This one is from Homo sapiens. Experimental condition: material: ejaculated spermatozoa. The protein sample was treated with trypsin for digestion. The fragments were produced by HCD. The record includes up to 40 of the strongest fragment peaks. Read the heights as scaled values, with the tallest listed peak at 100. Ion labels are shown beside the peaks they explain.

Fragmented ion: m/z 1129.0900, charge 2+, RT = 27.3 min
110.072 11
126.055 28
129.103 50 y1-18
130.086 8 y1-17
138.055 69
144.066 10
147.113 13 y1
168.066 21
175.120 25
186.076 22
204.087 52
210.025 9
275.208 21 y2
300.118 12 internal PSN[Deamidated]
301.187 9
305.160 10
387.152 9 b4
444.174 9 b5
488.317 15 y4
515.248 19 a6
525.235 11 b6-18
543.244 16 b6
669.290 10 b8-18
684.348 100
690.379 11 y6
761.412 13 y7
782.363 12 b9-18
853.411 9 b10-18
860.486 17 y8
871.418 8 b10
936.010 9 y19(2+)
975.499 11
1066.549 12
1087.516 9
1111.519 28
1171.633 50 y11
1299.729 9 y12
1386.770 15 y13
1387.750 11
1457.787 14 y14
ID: SPSN[Deamidated]GVGSLASKPVDVASDNVKK, 99%
Mods: deamidation on N4; Chemical formula: C95H161N27O36; Theoretical neutral mass: 2256.1598 Da; Precursor error: +2.5 ppm; Share of listed intensity explained: 45%; From protein: Trimeric intracellular cation channel type B (TMEM38B, Q9NVV0); Protein positions: 262-284; Protein's organism: Homo sapiens; Observed mass: 2256.165 Da; Order not fixed by the main ion series: S1-N4, G7-L9, P13-D15, S18-D19, N20-V21